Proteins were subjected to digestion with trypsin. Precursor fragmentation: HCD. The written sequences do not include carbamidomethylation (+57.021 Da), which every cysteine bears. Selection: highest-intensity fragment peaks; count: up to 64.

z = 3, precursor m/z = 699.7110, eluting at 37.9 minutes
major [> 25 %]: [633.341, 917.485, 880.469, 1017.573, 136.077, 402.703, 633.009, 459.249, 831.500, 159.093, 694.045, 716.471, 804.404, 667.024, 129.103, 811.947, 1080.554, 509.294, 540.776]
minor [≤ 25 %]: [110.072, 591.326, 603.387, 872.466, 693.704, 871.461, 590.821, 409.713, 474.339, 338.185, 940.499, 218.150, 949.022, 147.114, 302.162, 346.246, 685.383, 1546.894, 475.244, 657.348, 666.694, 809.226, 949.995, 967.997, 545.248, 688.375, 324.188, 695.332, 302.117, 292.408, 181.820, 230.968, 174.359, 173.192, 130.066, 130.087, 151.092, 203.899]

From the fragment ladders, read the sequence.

A precursor at m/z 699.7110 with charge 3+ means a neutral mass of 2096.111 Da.

y fragments, read from the C-terminus, starting with one water and one proton (19.018):
y1 147.114: +128.096 = K
y2 218.150: +71.036 = A
y3 346.246: +128.096 = K
y4 474.339: +128.093 = K
y5 603.387: +129.048 = E
y6 716.471: +113.084 = L/I
y7 831.500: +115.029 = D
y8 1017.573: +186.073 = W
From: last y ion; to: whole peptide (MH+); difference: 1079.55 = a stretch that the mass alone does not identify

b ions: N-terminus first, starting mass one proton (1.007):
b? 338.185: +337.178 = a stretch that the mass alone does not identify
b? 475.244: +137.059 = H
b? 804.404: +329.160 = a stretch that the mass alone does not identify
b? 917.485: +113.081 = L/I
b? 1080.554: +163.069 = Y

Putting the steps together: [337.178]H[329.160]LYWDLEKKAK. This is not a full sequence. L stands for leucine or isoleucine, which have the same mass.

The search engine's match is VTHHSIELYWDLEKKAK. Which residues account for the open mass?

VTH accounts for the 337.178 gap (calc. 337.175).
SIE accounts for the 329.160 gap (calc. 329.159).
Whole peptide: calculated 2096.105 Da, measured 2096.111.

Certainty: confident, 99%
Peak labels: 147.11: y1; 218.15: y2; 346.25: y3; 474.34: y4; 603.39: y5; 716.47: y6; 831.50: y7; 1017.57: y8; 509.29: y8++; 590.82: y9++; 811.95: y13++; 880.47: y14++; 949.02: y15++; 633.01: y15+++; 666.69: y16+++; 338.19: b3; 475.24: b4; 804.40: b7; 402.70: b7++; 917.49: b8; 459.25: b8++; 1080.55: b9; 540.78: b9++; 940.50: b15++; 129.10: y1-H2O; 130.09: y1-NH3; 871.46: y14-H2O++; 657.35: b6-H2O; 693.70: prec-H2O+++; 694.05: prec-NH3+++; 302.12: internal WD; 110.07: imm H; 136.08: imm Y; 159.09: imm W; 591.33: y9++ isotope; 633.34: y15+++ isotope